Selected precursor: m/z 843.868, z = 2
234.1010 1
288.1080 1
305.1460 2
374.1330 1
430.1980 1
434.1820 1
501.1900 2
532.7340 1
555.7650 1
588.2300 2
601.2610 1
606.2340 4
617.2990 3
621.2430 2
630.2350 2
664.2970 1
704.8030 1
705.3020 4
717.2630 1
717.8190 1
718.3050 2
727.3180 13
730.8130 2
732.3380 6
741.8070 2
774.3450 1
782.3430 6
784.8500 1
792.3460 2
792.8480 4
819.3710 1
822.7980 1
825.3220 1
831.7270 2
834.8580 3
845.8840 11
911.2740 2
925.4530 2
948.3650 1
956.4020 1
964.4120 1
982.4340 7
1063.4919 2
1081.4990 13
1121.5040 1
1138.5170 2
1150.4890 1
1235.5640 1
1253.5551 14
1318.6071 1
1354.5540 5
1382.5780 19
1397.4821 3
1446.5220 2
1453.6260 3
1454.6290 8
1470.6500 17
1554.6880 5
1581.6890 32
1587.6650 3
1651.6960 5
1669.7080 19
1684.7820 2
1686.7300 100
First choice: VGM[Oxidation]GQKDSYVGDEAQS
Confidence: 99%
Modifications: oxidation on M3
Calculated monoisotopic mass: 1685.7203 Da
Intensity explained: 67%
Backbone bonds with an ion: 11 of 15
Precursor neutral mass: 1685.721 Da
Cleavage: one end was not made by the enzyme
Peak annotations: 305.1460 [y3], 434.1820 [y4], 606.2340 [y6], 705.3020 [y7], 1587.6650 [y15], 617.2990 [b6], 732.3380 [b7], 819.3710 [b8], 982.4340 [b9], 1081.4990 [b10], 1138.5170 [b11], 1253.5551 [b12], 1382.5780 [b13], 1453.6260 [b14], 727.3180 [b14(2+)], 1581.6890 [b15], 588.2300 [y6-18], 964.4120 [b9-18], 1063.4919 [b10-18], 532.7340 [b10-17(2+)], 1121.5040 [b11-17], 718.3050 [b14-18(2+)], 782.3430 [b15-18(2+)], 834.8580 [precursor-18(2+)], 1686.7300 [precursor]

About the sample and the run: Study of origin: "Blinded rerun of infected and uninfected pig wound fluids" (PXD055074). Sample species: Sus scrofa domesticus. Sample details: material: wound fluid from dressing; time: 24 hours post infection (day 1); extract: endogenous peptides (30 kDa filtrate). The peptides result from digestion with trypsin. Data acquired on timsTOF HT.